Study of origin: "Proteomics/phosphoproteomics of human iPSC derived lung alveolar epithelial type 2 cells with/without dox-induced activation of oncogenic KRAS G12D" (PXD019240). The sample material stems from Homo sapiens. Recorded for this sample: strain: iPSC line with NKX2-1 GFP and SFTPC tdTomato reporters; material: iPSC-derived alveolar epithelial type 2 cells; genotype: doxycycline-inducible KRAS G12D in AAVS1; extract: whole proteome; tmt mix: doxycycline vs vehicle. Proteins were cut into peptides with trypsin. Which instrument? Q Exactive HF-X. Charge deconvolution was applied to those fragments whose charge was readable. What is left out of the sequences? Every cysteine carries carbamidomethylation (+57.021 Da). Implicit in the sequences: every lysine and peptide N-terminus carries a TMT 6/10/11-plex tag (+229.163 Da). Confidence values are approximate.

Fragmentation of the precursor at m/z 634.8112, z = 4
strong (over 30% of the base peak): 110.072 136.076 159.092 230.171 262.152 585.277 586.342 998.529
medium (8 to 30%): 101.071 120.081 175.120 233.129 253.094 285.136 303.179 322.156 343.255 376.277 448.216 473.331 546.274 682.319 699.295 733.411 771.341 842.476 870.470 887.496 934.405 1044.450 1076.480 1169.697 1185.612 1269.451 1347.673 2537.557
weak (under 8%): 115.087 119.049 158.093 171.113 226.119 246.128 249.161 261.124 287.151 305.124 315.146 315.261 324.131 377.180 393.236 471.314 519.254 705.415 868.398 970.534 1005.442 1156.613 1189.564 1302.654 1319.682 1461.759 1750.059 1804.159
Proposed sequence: LQDFHQWYLAAYADHADSR
Conf.: 0.99
Mods: only the fixed ones; Chemical formula: C113[13C]4H163N30[15N]O33; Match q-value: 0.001; Observed mass: 2535.216 Da
Fragment matches:
mz,ion
175.120,y1 +R
262.152,y2 +S
377.180,y3 +D
448.216,y4 +A
585.277,y5 +H
771.341,y7 +AD
934.405,y8 +Y
1005.442,y9 +A
1076.480,y10 +A
1189.564,y11 +L
343.255,b1 +L
471.314,b2 +Q
586.342,b3 +D
733.411,b4 +F
870.470,b5 +H
998.529,b6 +Q
1347.673,b8 +WY
158.093,y1-NH3
315.261,a1
705.415,a4
842.476,a5
970.534,a6
1319.682,a8
253.094,DH internal
285.136,FH internal
287.151,QW-CO internal
315.146,QW internal
324.131,ADH internal
101.071,imm(Q)
110.072,imm(H)
120.081,imm(F)
136.076,imm(Y)
159.092,imm(W)
230.171,cleaved tag